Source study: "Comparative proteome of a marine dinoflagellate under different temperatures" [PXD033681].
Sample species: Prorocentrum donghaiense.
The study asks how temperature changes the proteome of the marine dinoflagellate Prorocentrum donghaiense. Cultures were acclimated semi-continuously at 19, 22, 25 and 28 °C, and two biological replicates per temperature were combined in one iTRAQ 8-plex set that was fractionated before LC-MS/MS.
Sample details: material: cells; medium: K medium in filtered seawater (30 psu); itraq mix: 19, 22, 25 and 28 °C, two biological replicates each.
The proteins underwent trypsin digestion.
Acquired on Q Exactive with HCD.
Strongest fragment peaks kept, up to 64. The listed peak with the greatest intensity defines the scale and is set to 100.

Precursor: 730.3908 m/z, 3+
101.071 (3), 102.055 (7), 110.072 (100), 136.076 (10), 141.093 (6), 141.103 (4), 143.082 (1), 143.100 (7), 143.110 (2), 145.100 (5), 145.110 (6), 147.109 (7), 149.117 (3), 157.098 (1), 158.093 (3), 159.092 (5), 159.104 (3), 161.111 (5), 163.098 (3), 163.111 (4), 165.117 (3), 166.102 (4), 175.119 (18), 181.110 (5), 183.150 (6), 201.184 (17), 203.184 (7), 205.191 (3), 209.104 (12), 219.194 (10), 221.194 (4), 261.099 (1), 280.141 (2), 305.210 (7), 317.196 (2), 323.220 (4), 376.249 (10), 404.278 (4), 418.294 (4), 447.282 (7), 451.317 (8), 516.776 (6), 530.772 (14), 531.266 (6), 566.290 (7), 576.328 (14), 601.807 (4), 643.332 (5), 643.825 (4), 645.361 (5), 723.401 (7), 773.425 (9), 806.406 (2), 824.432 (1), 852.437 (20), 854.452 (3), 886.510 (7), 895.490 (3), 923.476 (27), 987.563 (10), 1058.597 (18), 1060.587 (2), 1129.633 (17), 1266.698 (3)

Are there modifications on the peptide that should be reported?
Yes, namely an iTRAQ 8-plex tag on the N-terminus.

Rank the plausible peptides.
1) [iTRAQ8plex]-AAEFEAHAATLQNTLAAR (prob. 0.99)

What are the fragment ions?
110.072 is imm H, 923.476 is b6, 852.437 is b5, 1058.597 is y10, 175.119 is y1, 1129.633 is y11, 576.328 is b3, 530.772 is b7^2, 209.104 is AH internal, 987.563 is y9, 376.249 is b1, 773.425 is y7, 447.282 is b2, 566.290 is b8^2, 102.055 is imm E, 723.401 is b4, 305.210 is tag ion, 886.510 is y8, 645.361 is y6, 181.110 is AH-CO internal, 643.332 is b10-H2O^2, 601.807 is b9^2, 101.071 is imm Q, 1266.698 is y12, 158.093 is y1-NH3, 280.141 is AHA internal, 317.196 is y3, 143.082 is AA internal

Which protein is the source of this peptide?
Uncharacterized protein (PCOR1329_LOCUS2223, A0ABN9PGU0, Prorocentrum cordatum), residues 125 to 142.

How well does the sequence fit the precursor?
Theory gives m/z 730.3921; the error is then -1.7 ppm.